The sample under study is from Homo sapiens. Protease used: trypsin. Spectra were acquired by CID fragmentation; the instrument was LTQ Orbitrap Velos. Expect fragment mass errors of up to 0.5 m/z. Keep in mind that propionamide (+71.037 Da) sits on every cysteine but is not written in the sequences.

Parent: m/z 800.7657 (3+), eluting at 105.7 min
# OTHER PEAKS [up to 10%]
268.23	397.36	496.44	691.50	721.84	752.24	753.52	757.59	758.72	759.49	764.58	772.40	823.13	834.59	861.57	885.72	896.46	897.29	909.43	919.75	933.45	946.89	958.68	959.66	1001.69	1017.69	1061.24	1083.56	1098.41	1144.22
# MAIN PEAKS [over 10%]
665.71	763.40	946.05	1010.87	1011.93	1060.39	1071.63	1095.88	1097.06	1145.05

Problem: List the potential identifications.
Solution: IPAVEVFEGEPGNKVNLAELFK
How sure: confident, 99%

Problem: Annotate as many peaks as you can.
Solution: y7 (834.59), y8 (933.45), y12^2+ (665.71), y14^2+ (758.72), y15^2+ (823.13), y16^2+ (896.46), y17^2+ (946.05), y18^2+ (1010.87), y19^2+ (1060.39), y20^2+ (1095.88), y21^2+ (1144.22), y21^3+ (763.40), b10 (1071.63), b17^2+ (897.29)

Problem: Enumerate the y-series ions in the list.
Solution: y7, y8, y12, y14, y15, y16, y17, y18, y19, y20 and y21.

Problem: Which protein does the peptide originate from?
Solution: Peroxiredoxin-5, mitochondrial (PRDX5, P30044), residues 62 to 83.

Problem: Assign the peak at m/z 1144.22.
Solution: Assignment for m/z 1144.22: y21^2+, i.e. the last 21 residues (PAVEVFEGEPGNKVNLAELFK), charge 2+.

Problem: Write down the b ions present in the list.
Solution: b10 and b17.